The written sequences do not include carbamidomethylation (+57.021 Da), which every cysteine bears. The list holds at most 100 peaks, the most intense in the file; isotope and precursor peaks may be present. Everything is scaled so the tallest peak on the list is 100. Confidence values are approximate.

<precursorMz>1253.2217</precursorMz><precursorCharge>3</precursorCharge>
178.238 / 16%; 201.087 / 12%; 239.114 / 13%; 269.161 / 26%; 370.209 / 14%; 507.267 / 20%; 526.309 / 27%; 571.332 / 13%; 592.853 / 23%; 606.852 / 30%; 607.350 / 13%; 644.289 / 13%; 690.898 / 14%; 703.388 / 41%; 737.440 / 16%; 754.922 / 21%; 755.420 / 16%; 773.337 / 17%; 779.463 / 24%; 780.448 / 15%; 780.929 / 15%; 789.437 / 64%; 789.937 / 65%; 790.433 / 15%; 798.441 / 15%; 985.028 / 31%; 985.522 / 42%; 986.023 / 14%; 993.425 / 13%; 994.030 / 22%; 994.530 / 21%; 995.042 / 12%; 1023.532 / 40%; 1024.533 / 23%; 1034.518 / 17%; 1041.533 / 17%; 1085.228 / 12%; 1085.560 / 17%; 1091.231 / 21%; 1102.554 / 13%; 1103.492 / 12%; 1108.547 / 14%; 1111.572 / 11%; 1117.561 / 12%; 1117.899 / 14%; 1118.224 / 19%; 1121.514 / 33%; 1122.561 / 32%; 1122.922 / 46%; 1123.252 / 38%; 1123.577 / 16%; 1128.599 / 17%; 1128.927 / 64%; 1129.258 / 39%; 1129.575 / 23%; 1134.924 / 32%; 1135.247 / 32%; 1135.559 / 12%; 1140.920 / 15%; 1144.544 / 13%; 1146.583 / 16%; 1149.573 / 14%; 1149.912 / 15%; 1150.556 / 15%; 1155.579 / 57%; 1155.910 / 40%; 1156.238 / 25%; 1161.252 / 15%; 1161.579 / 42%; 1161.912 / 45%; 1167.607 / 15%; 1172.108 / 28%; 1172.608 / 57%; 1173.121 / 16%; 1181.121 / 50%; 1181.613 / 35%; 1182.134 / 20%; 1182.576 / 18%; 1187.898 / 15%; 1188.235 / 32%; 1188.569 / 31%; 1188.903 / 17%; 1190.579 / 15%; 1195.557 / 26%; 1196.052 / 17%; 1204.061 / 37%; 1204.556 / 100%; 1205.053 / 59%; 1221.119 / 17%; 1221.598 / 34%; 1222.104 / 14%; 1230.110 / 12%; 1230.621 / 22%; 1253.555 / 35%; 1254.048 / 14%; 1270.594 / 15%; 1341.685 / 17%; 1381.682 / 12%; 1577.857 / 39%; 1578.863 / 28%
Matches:
1) AQGIRPRPPPAAPAQS(ph)PPQS(ph)PAHS(ph)PPGS(ph)PVHTHI (75%)
2) something else (25%)
Observed mass: 3756.643 Da
Peak labels:
mz,ion
239.114,b3-H2O+
269.161,y2+
370.209,b4+
507.267,y4+
526.309,b5+
571.332,b11++
606.852,b12++
607.350,b12++ isotope
690.898,b14++
703.388,y6+
754.922,b15++
755.420,b15++ isotope
779.463,b7+
789.437,b16-H3PO4++
789.937,b16-H3PO4++ isotope
790.433,b16-H3PO4++ 2nd isotope
1023.532,y10-H3PO4+
1024.533,y10-H3PO4+ isotope
1121.514,y10+
1577.857,b16-H3PO4+
1578.863,b16-H3PO4+ isotope

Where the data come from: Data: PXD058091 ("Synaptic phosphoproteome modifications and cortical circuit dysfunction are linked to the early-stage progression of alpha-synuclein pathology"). The biological material was derived from Mus musculus. Mice were injected in the cortex or striatum with mouse alpha-synuclein preformed fibrils (PFFs) or monomeric alpha-synuclein as control to model early synucleinopathy. Phosphoproteomics of sensorimotor cortex homogenates 3 months post-injection compares PFF- versus monomer-injected animals for each injection site. Sample details: strain: C57; material: sensorimotor cortex homogenate; treatment: alpha-synuclein preformed fibrils; time: 3 months post-injection; extract: phosphopeptide enrichment (PolyMAC). Digestion of the proteins employed trypsin. Fragmentation: HCD; instrument: Orbitrap Fusion Lumos.